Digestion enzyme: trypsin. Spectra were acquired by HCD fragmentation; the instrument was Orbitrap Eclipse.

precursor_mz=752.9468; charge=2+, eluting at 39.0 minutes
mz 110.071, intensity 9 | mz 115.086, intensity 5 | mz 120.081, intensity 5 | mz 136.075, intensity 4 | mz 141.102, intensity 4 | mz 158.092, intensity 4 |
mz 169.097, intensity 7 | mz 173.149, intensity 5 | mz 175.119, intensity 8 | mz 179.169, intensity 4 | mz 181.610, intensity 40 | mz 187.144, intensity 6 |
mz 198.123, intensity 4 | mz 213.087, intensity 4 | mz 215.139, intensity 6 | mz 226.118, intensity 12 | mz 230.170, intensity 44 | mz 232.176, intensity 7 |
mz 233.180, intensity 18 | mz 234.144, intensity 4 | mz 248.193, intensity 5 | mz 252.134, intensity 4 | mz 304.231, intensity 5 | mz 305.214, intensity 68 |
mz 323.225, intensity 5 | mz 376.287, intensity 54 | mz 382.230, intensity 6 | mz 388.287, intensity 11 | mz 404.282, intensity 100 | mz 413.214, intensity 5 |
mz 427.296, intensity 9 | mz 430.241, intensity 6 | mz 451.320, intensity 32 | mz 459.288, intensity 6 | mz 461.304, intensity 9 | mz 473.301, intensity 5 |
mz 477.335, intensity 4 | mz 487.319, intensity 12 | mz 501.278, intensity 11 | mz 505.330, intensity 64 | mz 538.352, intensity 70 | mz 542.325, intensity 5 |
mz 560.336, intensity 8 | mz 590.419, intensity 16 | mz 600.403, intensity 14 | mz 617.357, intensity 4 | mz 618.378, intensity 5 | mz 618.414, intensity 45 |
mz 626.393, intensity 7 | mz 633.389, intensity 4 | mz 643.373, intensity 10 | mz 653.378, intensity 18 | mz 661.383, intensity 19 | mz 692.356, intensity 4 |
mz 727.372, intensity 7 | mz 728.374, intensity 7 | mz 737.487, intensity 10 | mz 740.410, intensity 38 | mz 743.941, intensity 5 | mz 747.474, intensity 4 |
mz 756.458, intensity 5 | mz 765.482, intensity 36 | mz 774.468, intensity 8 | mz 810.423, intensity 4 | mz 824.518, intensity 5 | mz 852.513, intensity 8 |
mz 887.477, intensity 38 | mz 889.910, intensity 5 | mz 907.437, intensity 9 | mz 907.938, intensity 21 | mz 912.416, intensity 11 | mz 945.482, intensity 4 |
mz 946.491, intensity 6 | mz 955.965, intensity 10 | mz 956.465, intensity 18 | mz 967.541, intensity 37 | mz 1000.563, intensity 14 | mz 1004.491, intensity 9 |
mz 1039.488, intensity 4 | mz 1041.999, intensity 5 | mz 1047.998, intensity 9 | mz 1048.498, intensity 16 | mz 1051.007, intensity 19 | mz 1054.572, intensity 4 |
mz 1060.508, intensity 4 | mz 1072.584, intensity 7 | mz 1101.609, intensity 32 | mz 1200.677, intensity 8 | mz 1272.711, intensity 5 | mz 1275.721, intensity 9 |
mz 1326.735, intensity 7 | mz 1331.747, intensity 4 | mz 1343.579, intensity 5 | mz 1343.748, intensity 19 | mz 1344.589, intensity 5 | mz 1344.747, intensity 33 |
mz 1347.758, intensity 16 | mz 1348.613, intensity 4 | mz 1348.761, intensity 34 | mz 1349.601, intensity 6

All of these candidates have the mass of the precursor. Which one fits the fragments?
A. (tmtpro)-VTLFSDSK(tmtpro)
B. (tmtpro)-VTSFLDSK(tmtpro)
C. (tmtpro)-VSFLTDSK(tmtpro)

A ((tmtpro)-VTLFSDSK(tmtpro)). b and y ions matched to peaks: 14 for A, 10 for B and 8 for C.

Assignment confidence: very high
Labelled peaks: 451.320: y1, 538.352: y2, 653.378: y3, 740.410: y4, 887.477: y5, 1000.563: y6, 1101.609: y7, 404.282: b1, 505.330: b2, 618.414: b3, 765.482: b4, 852.513: b5, 967.541: b6, 1054.572: b7, 487.319: b2-H2O, 600.403: b3-H2O, 747.474: b4-H2O, 376.287: a1, 477.335: a2, 590.419: a3, 737.487: a4, 824.518: a5, 743.941: p-H2O 2+, 187.144: TL-CO internal, 215.139: TL internal, 120.081: F immonium, 305.214: cleaved tag